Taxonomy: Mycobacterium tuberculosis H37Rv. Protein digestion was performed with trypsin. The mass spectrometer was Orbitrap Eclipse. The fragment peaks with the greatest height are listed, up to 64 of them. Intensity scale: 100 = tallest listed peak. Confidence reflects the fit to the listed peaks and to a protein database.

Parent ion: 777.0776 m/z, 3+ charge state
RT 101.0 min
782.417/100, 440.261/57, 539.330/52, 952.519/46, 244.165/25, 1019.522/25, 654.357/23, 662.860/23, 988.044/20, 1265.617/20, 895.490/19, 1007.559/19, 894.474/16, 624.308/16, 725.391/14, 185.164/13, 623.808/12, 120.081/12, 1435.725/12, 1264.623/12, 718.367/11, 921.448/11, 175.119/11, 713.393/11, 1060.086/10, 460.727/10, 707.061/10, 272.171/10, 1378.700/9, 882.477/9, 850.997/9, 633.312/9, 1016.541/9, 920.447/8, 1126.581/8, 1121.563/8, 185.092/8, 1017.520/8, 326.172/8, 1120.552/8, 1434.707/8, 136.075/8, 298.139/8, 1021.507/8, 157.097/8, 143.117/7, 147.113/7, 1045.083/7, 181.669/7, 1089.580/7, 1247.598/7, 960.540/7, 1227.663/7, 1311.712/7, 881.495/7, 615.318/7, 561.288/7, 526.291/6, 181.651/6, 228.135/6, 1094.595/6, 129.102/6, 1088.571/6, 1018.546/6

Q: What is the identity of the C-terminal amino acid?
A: R, arginine.

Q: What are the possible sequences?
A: SPIDLADHAVTSGLGLGADVPAPR (confidence 99%)

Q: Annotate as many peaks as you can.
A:
m/z 175.119: y1
m/z 272.171: y2
m/z 440.261: y4
m/z 539.330: y5
m/z 654.357: y6
m/z 725.391: y7
m/z 782.417: y8
m/z 895.490: y9
m/z 952.519: y10
m/z 1016.541: y21^2
m/z 185.092: b2
m/z 526.291: b5
m/z 920.447: b9
m/z 460.727: b9^2
m/z 1019.522: b10
m/z 1120.552: b11
m/z 1264.623: b13
m/z 1434.707: b15
m/z 623.808: b13-18^2
m/z 157.097: a2
m/z 228.135: int(GLG)
m/z 326.172: int(PID)
m/z 624.308: b13-18^2 isotope
m/z 1121.563: b11 isotope